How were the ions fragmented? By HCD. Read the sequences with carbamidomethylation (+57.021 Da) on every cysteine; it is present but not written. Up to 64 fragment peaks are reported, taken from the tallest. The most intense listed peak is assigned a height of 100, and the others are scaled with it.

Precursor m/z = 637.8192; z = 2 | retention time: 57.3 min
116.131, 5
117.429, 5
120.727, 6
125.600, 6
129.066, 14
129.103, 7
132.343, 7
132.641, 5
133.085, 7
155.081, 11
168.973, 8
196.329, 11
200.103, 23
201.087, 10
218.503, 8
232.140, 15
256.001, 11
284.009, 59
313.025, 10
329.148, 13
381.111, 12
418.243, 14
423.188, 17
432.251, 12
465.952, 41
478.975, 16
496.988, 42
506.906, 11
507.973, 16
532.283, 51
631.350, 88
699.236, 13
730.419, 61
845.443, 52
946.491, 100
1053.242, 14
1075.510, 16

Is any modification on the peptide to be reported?
Modifications to report: none.

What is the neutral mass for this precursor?
With 1.00728 as the proton mass, (m/z − 1.00728) × 2 = 1273.624 Da.

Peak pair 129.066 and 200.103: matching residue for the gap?
The interval measures 71.037 and matches alanine (A), residue mass 71.037.

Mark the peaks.
y2+ 232.140, y4+ 418.243, y5+ 532.283, y6+ 631.350, y7+ 730.419, y8+ 845.443, y9+ 946.491, b2+ 129.066, b3+ 200.103, b4+ 329.148, internal AE 201.087

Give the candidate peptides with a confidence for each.
* AGAETDVVNSVGR [near certain, 99%]

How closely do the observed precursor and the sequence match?
Theoretical m/z 637.8204; mass error -1.9 ppm.

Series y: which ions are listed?
y2, y4, y5, y6, y7, y8 and y9.

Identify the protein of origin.
Ankyrin repeat and MYND domain-containing protein 2 (ANKMY2, Q8IV38), residues 102 to 114.